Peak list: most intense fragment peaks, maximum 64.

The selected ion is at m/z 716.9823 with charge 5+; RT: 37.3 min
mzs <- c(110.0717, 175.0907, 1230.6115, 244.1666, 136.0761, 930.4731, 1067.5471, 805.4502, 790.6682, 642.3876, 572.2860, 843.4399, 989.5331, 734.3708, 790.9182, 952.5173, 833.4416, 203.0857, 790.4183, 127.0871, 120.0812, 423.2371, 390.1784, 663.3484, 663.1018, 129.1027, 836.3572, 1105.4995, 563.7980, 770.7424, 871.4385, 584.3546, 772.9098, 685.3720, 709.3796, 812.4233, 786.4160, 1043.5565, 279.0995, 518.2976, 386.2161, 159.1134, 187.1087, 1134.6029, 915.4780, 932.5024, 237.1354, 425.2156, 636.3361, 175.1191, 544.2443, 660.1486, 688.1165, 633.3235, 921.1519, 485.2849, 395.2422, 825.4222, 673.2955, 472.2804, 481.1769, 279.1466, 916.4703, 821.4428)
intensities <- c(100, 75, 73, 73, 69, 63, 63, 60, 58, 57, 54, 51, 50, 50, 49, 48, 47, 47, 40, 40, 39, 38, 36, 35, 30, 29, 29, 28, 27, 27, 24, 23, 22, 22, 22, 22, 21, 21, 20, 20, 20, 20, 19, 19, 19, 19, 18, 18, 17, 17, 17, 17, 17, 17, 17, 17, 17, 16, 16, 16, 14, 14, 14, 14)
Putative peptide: SVVHPGMLLAEHPSPAKGDLFASIHGVVTDITER - 0.99
PTMs: none
Elemental formula: C159H254N44O48S
Calculated monoisotopic mass: 3579.8508 Da
Matched intensity: 30%
Backbone bonds with an ion: 17 of 33
Taxon: Nitratidesulfovibrio vulgaris
Residues whose order the peaks leave open: S1-V2, V3-H4, P5-L8, L9-E11, P13-S14, P15-A16, G18-L20, F21-I24, I31-E33
Fragment annotation: 110.0717: imm(H), 120.0812: imm(F), 159.1134: a2, 175.1191: y1, 187.1087: b2, 395.2422: a4, 423.2371: b4, 518.2976: y4, 563.7980: y10(2+), 633.3235: y5, 636.3361: b12(2+), 709.3796: y20(3+), 734.3708: y6, 770.7424: y22(3+), 772.9098: y14(2+), 812.4233: b16(2+), 821.4428: b8, 833.4416: y7, 915.4780: y17(2+), 932.5024: y8, 989.5331: y9, 1134.6029: b11
Probable co-eluting peptide: FGGQPGEYPTALSGTIFYSR, charge 3, m/z 716.69; its peaks: 390.1784: b4, 425.2156: y3, 572.2860: y4, 673.2955: b7, 685.3720: y5, 786.4160: y6, 836.3572: b8, 843.4399: y7, 930.4731: y8, 1043.5565: y9, 1105.4995: b11

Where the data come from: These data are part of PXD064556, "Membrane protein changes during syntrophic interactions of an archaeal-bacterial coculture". The study covers Nitratidesulfovibrio vulgaris str. Hildenborough and Methanococcus maripaludis S2. Stationary-phase cells pelleted, washed, sonicated in Tris; 100 µg protein reduced, alkylated and trypsin-digested by protein aggregation capture; peptides analysed by EASY nanoLC1000 with Orbitrap Exploris 480 MS/MS, label-free. Peptides were generated by digestion with trypsin. Measured on Orbitrap Exploris 480 (HCD).